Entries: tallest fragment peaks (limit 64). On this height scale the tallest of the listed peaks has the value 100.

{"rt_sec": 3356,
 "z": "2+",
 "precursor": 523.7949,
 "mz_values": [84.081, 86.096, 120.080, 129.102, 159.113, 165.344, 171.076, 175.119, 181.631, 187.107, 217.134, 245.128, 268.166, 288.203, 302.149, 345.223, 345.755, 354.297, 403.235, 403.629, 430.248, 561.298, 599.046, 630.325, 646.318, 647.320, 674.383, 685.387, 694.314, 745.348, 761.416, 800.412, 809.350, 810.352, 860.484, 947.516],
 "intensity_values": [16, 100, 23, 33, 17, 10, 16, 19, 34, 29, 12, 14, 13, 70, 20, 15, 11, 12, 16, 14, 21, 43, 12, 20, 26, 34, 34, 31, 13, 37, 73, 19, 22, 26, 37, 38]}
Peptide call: VSVSLSEGIR
Estimated confidence: confident, 99%
Modified residues: none
Calculated monoisotopic mass: 1045.5768 Da
Precursor mass error: -1.5 ppm
Explained intensity: 50%
Backbone bonds with an ion: 8 of 9
Order not shown by the fragments: S6-E7
Ion assignments:
  86.096 imm(L/I)
  761.416 y7+
  288.203 y2+
  561.298 y5+
  947.516 y9+
  860.484 y8+
  674.383 y6+
  187.107 b2+
  175.119 y1+
  159.113 a2+
  345.223 y3+
  268.166 b3-H2O+

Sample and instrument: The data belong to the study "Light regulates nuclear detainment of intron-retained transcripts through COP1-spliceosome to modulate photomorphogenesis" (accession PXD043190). The material is from Arabidopsis thaliana. Conditions of this sample: genotype: DCS2 overexpression (YFP tag); treatment: immunoprecipitation bait DCS2 (YFP tag). Peptides were produced with trypsin as the protease. Note that the data were acquired on Orbitrap Fusion with HCD fragmentation.